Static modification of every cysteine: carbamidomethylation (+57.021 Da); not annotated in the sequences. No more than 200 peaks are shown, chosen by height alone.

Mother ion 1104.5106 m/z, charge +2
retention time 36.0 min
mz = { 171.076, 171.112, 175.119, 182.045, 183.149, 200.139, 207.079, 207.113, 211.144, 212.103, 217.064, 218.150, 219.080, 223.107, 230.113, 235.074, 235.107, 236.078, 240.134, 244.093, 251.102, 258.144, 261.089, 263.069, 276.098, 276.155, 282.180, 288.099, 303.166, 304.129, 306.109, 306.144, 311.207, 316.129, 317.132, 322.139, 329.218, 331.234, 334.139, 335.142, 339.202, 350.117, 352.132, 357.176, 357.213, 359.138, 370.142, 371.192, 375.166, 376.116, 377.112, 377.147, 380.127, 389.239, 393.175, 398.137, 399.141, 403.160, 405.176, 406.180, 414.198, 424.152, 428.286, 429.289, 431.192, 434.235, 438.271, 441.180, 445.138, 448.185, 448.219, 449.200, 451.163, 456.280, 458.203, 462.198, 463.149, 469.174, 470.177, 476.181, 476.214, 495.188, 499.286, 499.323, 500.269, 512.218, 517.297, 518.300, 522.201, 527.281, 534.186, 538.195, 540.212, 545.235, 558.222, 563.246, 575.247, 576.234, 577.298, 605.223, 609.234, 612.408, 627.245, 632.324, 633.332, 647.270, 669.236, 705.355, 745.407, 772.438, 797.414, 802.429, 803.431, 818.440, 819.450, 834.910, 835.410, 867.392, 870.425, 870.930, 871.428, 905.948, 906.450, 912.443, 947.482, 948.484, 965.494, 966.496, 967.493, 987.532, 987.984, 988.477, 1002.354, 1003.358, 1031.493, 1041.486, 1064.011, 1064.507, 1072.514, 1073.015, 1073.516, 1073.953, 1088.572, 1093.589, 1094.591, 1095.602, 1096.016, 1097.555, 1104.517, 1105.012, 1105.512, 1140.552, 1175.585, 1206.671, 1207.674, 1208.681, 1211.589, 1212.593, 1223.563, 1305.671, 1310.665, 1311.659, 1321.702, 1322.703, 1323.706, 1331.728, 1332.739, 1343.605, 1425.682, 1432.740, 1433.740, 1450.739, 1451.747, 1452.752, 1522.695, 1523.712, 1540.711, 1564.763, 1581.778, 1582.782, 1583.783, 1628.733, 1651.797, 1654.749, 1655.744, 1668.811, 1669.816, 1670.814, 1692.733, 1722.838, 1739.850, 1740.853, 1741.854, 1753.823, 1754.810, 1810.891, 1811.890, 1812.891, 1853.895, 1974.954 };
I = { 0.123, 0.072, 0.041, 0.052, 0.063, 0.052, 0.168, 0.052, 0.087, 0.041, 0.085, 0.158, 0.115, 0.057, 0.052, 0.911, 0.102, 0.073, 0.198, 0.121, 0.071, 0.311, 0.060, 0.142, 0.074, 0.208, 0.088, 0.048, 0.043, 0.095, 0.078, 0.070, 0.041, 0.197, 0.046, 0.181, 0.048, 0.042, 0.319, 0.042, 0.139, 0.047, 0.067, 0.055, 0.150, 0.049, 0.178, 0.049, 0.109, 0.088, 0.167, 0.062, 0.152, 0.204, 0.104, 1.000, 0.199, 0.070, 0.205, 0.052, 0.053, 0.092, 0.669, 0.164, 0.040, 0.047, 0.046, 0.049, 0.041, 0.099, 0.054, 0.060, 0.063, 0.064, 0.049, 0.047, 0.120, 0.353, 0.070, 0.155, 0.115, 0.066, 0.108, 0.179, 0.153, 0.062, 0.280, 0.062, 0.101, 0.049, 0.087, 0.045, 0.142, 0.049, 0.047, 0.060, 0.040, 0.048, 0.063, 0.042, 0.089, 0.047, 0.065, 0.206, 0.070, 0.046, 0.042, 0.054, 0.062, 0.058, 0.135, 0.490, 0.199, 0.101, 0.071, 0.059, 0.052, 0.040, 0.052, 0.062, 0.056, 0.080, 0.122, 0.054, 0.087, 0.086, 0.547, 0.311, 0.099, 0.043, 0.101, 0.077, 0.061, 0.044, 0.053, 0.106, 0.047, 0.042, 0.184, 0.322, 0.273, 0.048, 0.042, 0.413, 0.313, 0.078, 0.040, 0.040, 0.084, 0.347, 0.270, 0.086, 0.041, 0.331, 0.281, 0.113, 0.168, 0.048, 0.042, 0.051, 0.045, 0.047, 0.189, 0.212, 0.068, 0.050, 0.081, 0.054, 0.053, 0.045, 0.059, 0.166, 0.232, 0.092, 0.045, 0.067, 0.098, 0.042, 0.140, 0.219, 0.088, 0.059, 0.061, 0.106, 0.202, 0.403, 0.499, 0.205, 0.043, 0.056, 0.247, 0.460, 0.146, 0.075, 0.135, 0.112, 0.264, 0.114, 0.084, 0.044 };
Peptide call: M[Oxidation]SYAASMEDIKYGLDQLEK (confidence 0.99)
Mods: oxidation on M1
Chemical formula: C95H150N22O34S2
Calculated monoisotopic mass: 2207.0126 Da
Mass error: -2.7 ppm
Matched intensity: 66%
Bonds covered: 16 of 18
Protein: Aminotransferase (COPRO5265_1194, B5Y9Q5)
Protein positions: 366-384
Measured neutral mass: 2207.007 Da
Assignments:
m/z 398.137: b3
m/z 235.074: b2
m/z 965.494: y8
m/z 1669.816: y14 isotope
m/z 802.429: y7
m/z 1740.853: y15 isotope
m/z 1093.589: y9
m/z 1668.811: y14
m/z 469.174: b4
m/z 1206.671: y10
m/z 1073.015: precursor-CH4SO++ isotope
m/z 334.139: b3-CH4SO
m/z 1094.591: y9 isotope
m/z 966.496: y8 isotope
m/z 258.144: y2-H2O
m/z 1207.674: y10 isotope
m/z 517.297: y4
m/z 1073.516: precursor-CH4SO++ 2nd isotope
m/z 1739.850: y15
m/z 1451.747: y12 isotope
m/z 1582.782: y13 isotope
m/z 1322.703: y11 isotope
m/z 276.155: y2
m/z 632.324: y5
m/z 1670.814: y14 2nd isotope
m/z 405.176: b4-CH4SO
m/z 389.239: y3
m/z 399.141: b3 isotope
m/z 803.431: y7 isotope
m/z 1321.702: y11
m/z 1072.514: precursor-CH4SO++
m/z 322.139: int. SYA
m/z 370.142: a3
m/z 207.079: a2
m/z 1450.739: y12
m/z 500.269: y4-NH3
m/z 380.127: b3-H2O
m/z 357.213: int. DIK
m/z 1741.854: y15 2nd isotope
m/z 540.212: b5
m/z 1581.778: y13
m/z 171.076: b2-CH4SO
m/z 906.450: y16++ isotope
m/z 244.093: int. DQ
m/z 463.149: int. SMED
m/z 219.080: int. SM
m/z 476.214: b5-CH4SO
m/z 1208.681: y10 2nd isotope
m/z 1810.891: y16
m/z 499.286: y4-H2O
m/z 393.175: int. SYAA
m/z 235.107: int. YA
m/z 522.201: b5-H2O
m/z 967.493: y8 2nd isotope
m/z 304.129: int. SYA-H2O
m/z 1452.752: y12 2nd isotope
m/z 609.234: b6-H2O
m/z 1583.783: y13 2nd isotope
m/z 376.116: int. MED
m/z 947.482: y8-H2O
m/z 948.484: y8-H2O isotope
m/z 217.064: b2-H2O
m/z 1104.517: precursor++
m/z 905.948: y16++
m/z 1095.602: y9 2nd isotope
m/z 236.078: b2 isotope
m/z 171.112: int. GL
m/z 251.102: int. SY
m/z 633.332: y5 isotope
m/z 306.144: int. YAA
m/z 470.177: b4 isotope
m/z 1323.706: y11 2nd isotope
m/z 627.245: b6
m/z 451.163: b4-H2O
m/z 518.300: y4 isotope
m/z 870.930: y15++ isotope
m/z 512.218: a5
m/z 745.407: y6
m/z 1002.354: b9
m/z 1651.797: y14-NH3
m/z 449.200: int. YGLD
m/z 261.089: int. ME
m/z 563.246: b6-CH4SO
m/z 1433.740: y12-H2O isotope
m/z 834.910: y14++
m/z 223.107: int. SY-CO
m/z 1722.838: y15-NH3
m/z 871.428: y15++ 2nd isotope
m/z 357.176: int. LDQ
m/z 414.198: int. GLDQ
m/z 207.113: int. YA-CO
m/z 406.180: b4-CH4SO isotope
m/z 870.425: y15++
m/z 230.113: int. AAS
m/z 835.410: y14++ isotope
m/z 371.192: int. QLE
m/z 441.180: a4
m/z 1432.740: y12-H2O
m/z 1003.358: b9 isotope
m/z 335.142: b3-CH4SO isotope
m/z 1564.763: y13-NH3
m/z 212.103: int. AAS-H2O

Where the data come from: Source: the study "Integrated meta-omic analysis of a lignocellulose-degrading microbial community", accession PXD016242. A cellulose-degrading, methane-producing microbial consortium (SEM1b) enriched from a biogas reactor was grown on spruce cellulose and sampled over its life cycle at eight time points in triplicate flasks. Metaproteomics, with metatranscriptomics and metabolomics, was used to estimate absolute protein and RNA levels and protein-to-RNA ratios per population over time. Conditions of this sample: organism: SEM1b microbial consortium (Ruminiclostridium thermocellum, Coprothermobacter proteolyticus, Methanothermobacter thermautotrophicus and others); material: cells from culture; medium: spruce cellulose medium; time: 13 h. The digestion used trypsin. Acquisition: HCD on Q Exactive.